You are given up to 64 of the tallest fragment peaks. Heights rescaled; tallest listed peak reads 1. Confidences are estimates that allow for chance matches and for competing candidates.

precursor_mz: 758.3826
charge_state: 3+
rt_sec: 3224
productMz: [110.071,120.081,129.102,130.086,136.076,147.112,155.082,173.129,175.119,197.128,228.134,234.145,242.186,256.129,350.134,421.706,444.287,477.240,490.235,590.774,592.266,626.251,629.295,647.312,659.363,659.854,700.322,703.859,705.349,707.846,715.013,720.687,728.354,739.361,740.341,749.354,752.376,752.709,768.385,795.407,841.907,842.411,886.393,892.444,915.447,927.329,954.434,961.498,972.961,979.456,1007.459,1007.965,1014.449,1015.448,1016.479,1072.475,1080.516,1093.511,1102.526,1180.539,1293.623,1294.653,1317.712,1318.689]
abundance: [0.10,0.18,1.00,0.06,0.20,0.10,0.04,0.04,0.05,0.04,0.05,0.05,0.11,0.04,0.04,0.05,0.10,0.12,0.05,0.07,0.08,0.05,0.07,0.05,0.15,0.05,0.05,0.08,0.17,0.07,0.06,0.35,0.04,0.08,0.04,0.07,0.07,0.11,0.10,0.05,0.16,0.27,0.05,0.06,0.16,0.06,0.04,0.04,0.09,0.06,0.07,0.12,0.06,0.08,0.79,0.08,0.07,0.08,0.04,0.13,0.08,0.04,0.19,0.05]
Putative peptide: IKSDFFELLSNHHLDSQSR, secure
Mass error: +1.0 ppm | Share of listed intensity explained: 55% | Bonds covered: 16 of 18 | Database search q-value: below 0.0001
Explained peaks: 175.119 y1 +R, 477.240 y4 +SQS, 592.266 y5 +D, 705.349 y6 +L, 842.411 y7 +H, 421.706 y7(2+), 979.456 y8 +H, 490.235 y8(2+), 1093.511 y9 +N, 1180.539 y10 +S, 590.774 y10(2+), 1293.623 y11 +L, 647.312 y11(2+), 703.859 y12(2+) +L, 768.385 y13(2+) +E, 841.907 y14(2+) +F, 915.447 y15(2+) +F, 972.961 y16(2+) +D, 1016.479 y17(2+) +S, 1080.516 y18(2+) +K, 720.687 y18(3+), 242.186 b2 +IK, 1294.653 b11, 1007.459 y17-H2O(2+), 1007.965 y17-NH3(2+), 707.846 b12-NH3(2+), 752.376 precursor-H2O(3+), 752.709 precursor-NH3(3+), 350.134 int(SDF), 110.071 immonium H, 120.081 immonium F

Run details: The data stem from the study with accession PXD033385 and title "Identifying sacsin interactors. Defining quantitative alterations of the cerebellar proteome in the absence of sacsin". Organisms in this study: Homo sapiens and Mus musculus. The sample: strain: C57BL/6; material: cerebellum; genotype: wild type; extract: whole tissue lysate (8 M urea); method: Orbitrap Exploris 480. Enzymatic digestion was performed using trypsin. The fragmentation method was HCD.